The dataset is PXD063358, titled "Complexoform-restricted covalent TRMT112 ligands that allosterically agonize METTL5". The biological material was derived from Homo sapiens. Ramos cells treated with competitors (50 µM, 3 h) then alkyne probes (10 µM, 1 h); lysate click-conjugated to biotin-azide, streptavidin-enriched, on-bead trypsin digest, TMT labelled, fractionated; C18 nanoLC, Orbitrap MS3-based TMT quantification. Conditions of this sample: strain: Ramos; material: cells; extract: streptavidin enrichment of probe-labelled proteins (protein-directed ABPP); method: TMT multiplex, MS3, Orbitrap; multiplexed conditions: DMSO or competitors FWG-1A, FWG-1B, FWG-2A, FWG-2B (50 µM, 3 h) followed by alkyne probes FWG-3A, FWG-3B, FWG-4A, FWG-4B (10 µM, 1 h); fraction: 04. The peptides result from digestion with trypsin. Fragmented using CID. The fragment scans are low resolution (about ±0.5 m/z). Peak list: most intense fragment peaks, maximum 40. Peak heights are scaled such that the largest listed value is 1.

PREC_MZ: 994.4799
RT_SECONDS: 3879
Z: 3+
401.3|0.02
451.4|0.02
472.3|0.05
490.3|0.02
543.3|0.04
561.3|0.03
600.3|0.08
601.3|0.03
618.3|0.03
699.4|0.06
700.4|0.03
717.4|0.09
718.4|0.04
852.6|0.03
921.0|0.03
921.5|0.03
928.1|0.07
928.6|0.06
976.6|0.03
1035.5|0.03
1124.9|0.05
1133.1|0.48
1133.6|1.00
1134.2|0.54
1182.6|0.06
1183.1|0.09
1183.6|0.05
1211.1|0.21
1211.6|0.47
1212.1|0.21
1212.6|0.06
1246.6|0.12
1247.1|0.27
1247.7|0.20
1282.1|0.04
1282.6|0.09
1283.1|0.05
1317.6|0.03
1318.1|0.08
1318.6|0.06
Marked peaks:
  451.4 y1 +K(tmtpro)
  852.6 y4 +QC(cam)L
  921.0 y13++
  1133.1 y17++
  1183.1 y18++ +V
  1211.1 y19++ +G
  1247.1 y20++ +A
  1282.6 y21++ +A
  1317.6 y22++ +A
  490.3 b5
  561.3 b6 +A
  618.3 b7 +G
  717.4 b8 +V
  976.6 y14-H2O++
  401.3 b4-H2O
  472.3 b5-H2O
  543.3 b6-H2O
  699.4 b8-H2O
  700.4 b8-H2O iso1
  718.4 b8 iso1
Proposed peptide: SIM(ox)AAAGVPVVEGYHGEDQSDQC(cam)LK(tmtpro) (confidence 90%)
Modified residues: oxidation on M3, carbamidomethylation on C23 and a TMTpro tag on K25 | Formula: C120[13C]7H202N32[15N]2O44S2 | Precursor mass error: -1.8 ppm | Bond coverage: 9 of 24 | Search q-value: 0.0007 | Protein match: Methylcrotonoyl-CoA carboxylase subunit alpha, mitochondrial (MCCC1, Q96RQ3) | Organism: Homo sapiens | Order not fixed by the main ion series: S1-M3, P9-E12, G13-D21, Q22-L24